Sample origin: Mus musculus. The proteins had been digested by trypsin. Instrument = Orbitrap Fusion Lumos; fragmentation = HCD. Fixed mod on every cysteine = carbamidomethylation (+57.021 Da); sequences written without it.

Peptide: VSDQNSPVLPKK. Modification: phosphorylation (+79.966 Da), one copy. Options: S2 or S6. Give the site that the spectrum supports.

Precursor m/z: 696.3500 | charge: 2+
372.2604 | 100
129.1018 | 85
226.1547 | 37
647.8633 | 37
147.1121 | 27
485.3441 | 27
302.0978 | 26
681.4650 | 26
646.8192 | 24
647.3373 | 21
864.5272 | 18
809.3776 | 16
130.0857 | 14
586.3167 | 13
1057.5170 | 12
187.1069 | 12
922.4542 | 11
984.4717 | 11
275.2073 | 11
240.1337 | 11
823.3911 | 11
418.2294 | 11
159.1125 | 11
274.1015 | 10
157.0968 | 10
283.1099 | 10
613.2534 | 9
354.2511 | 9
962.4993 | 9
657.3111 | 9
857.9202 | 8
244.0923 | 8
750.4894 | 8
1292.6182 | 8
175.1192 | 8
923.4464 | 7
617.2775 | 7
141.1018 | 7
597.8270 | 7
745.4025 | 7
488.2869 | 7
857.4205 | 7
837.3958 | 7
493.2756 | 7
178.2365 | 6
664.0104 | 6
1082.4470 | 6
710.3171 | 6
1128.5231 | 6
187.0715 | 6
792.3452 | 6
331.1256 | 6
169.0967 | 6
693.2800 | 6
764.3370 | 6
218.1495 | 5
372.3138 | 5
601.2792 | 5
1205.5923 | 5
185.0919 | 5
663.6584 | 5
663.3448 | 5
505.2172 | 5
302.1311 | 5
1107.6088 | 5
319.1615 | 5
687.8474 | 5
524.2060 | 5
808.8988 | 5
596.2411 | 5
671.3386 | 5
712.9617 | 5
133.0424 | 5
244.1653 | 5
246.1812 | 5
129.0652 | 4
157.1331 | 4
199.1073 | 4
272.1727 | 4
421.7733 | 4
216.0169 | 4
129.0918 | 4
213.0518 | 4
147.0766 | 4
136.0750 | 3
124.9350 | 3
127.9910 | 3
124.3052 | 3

The site is S6, that is, VSDQNS(ph)PVLPKK. The site that agrees with b2 at 187.1069, y8 at 962.4993 and y10 at 1205.5923 is S6 and not S2.

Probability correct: 99%
Peak identities: y1 at 147.1121; y2 at 275.2073; y3 at 372.2604; y4 at 485.3441; y6 at 681.4650; y8 at 962.4993; y10 at 1205.5923; y11 at 1292.6182; y11(2+) at 646.8192; b2 at 187.1069; b3 at 302.1311; y1-18 at 129.1018; y1-17 at 130.0857; y3-18 at 354.2511; y7-98 at 750.4894; y8-98 at 864.5272; y10-98 at 1107.6088; y11-98(2+) at 597.8270; b2-18 at 169.0967; b6-98 at 613.2534; b7-98 at 710.3171; b8-98 at 809.3776; b9-98 at 922.4542; a2 at 159.1125; precursor-17(2+) at 687.8474; int. SDQ at 331.1256